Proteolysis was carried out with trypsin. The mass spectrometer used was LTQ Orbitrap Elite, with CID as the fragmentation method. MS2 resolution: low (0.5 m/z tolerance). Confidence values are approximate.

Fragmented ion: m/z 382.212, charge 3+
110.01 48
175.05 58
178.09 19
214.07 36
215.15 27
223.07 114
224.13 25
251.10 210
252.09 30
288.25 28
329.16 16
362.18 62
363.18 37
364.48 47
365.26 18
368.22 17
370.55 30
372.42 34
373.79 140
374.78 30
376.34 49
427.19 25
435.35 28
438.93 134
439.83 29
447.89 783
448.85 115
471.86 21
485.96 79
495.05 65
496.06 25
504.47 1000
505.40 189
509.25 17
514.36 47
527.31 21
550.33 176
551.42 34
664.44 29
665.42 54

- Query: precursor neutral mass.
  1143.614 Da, i.e. (m/z − 1.00728) × 3.

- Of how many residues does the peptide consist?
  A total of 9 residues.

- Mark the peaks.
  175.05 (y1 +R) | 447.89 (y7²⁺) | 504.47 (y8²⁺ +L) | 251.10 (b2 +HL) | 527.31 (b4 +EF) | 485.96 (b8²⁺) | 438.93 (y7-H2O²⁺) | 362.18 (b3-H2O) | 223.07 (a2 or y3²⁺)

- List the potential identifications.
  {"HLEFSSLRR": "very strong"}

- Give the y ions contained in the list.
  y1, y7 and y8.

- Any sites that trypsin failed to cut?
  Missed sites: 1, after R8.

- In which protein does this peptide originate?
  Histone acetyltransferase p300 (EP300, Q09472), residues 1638 to 1646.